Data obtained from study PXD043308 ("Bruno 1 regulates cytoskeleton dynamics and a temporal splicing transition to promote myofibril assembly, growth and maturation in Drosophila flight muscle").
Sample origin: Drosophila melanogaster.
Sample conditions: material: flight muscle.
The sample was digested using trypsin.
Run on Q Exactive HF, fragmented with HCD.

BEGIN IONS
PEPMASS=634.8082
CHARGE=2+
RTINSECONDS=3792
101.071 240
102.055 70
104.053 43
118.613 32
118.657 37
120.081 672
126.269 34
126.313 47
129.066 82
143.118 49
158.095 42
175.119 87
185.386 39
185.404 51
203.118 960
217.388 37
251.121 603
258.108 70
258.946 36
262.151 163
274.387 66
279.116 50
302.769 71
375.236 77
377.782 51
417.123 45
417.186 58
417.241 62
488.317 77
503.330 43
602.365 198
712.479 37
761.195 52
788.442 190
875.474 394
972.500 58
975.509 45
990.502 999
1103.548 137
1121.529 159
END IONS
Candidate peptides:
1. FMDSWNLISR | 99%
Mods: none | Elemental formula: C57H85N15O16S | Theoretical neutral mass: 1267.6019 Da | Bond coverage: 8 of 9 | From protein: Mitochondrial import inner membrane translocase subunit (Dmel\CG34132, Q0E8V7) | Position in protein: 62-71 | Organism: Drosophila melanogaster | Order taken from the database: F1-M2
Ions assigned:
  104.053 imm M
  120.081 imm F
  175.119 y1
  251.121 a2
  262.151 y2
  279.116 b2
  375.236 y3
  488.317 y4
  602.365 y5
  788.442 y6
  875.474 y7
  990.502 y8